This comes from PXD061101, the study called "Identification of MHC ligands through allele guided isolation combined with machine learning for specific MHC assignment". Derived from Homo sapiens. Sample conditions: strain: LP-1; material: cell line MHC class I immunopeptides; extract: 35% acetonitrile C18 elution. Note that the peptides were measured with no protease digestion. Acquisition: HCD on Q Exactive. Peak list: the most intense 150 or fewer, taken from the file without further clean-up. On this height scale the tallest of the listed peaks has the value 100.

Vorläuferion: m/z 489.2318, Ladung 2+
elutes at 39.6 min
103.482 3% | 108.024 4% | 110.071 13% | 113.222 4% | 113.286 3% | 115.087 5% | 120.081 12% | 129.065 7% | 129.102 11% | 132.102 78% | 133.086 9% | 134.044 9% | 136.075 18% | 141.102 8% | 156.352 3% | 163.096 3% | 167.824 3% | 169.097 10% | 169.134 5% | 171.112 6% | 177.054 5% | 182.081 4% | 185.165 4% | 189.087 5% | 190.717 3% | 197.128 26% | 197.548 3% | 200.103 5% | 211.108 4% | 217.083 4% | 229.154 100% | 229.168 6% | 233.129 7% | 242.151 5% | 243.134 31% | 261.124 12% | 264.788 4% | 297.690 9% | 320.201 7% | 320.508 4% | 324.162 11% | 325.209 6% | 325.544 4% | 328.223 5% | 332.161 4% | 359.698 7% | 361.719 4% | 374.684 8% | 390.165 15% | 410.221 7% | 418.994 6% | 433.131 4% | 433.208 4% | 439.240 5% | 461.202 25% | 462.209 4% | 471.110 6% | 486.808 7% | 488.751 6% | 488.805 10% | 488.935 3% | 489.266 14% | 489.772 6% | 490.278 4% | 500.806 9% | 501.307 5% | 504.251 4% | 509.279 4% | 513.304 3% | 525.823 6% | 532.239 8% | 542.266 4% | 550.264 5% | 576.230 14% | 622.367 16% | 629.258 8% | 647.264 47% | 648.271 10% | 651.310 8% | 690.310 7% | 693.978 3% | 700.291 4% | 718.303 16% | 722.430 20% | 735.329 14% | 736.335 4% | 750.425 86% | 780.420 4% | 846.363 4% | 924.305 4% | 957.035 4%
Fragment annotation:
ion	m/z
y1	132.102
b6	647.264
y2-NH3	243.134
b4	461.202
imm. Y	136.075
b7	718.303
internal-PYE	390.165
internal-PYEAD	576.230
b2	169.097
b6 isotope	648.271
a2	141.102
b6-H2O	629.258
b5	532.239
a7	690.310
y2-H2O	242.151
b3	332.161
b7-H2O	700.291
a4	433.208
b4 isotope	462.209
b8	846.363
Potential peptides: {"APYEADAQL": "99%"}
Elemental formula: C43H64N10O16
Precursor error: -1.2 ppm
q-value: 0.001
Source protein: Exonuclease 1 (EXO1, Q9UQ84)
Position in protein: 147-155